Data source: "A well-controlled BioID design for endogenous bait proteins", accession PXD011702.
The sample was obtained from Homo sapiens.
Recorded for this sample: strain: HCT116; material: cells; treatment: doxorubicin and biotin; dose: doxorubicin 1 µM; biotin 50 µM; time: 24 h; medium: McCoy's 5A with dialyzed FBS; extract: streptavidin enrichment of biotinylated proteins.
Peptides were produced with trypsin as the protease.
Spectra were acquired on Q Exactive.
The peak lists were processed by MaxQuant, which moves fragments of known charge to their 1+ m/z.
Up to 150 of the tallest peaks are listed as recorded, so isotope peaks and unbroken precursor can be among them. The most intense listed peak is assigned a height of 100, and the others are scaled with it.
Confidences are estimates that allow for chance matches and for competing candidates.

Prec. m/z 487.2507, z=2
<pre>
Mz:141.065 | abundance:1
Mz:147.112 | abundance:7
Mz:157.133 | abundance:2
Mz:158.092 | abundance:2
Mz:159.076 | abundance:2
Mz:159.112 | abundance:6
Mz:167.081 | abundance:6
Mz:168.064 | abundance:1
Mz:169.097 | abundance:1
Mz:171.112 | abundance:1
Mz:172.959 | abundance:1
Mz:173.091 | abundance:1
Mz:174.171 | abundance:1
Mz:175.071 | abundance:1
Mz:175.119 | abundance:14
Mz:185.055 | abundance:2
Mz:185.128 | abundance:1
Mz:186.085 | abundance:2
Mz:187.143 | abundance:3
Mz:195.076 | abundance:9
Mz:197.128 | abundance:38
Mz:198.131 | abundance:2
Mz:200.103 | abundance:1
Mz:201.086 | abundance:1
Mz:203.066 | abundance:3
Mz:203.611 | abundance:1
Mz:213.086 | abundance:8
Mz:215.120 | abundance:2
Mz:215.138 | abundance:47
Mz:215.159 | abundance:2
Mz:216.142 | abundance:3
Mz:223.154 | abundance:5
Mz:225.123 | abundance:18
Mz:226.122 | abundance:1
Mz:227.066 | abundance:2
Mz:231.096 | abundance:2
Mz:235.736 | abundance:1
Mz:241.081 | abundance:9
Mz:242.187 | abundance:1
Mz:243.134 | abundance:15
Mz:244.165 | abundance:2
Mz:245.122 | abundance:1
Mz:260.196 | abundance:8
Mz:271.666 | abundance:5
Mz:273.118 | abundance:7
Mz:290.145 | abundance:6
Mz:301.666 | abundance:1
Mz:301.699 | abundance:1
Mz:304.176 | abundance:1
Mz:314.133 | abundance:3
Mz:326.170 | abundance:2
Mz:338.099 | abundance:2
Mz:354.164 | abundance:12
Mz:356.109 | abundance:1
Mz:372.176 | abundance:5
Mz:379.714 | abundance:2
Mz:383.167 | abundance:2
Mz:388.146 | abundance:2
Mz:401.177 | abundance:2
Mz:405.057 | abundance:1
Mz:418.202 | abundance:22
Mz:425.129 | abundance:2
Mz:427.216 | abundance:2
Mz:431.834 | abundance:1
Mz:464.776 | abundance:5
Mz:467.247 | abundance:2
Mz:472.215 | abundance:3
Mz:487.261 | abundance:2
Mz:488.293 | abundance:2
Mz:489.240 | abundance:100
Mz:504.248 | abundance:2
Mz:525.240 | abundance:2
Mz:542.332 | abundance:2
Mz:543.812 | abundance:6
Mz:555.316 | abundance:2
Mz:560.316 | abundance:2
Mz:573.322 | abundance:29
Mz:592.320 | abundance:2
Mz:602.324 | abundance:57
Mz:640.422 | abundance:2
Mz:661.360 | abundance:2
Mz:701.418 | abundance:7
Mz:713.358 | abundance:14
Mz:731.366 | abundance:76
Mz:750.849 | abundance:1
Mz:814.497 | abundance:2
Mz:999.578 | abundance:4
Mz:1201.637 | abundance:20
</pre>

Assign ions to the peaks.
157.133 int IA-CO; 158.092 y1-NH3; 175.119 y1; 185.128 int IA; 200.103 int AQ; 215.138 a2; 216.142 a2 isotope; 225.123 b2-H2O; 243.134 b2; 245.122 y4++; 273.118 y2-NH3; 290.145 y2; 301.666 y5++; 354.164 b3-H2O; 372.176 b3; 401.177 y3-NH3; 418.202 y3; 467.247 b4-H2O; 472.215 y4-NH3; 489.240 y4; 602.324 y5; 713.358 y6-H2O; 731.366 y6

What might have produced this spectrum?
ELEIAQDR (confidence 0.99)

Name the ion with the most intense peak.
The m/z 489.240 peak is y4, meaning the last 4 residues (AQDR), charge 1+.

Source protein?
Nucleoprotein TPR (TPR, P12270), residues 98 to 105.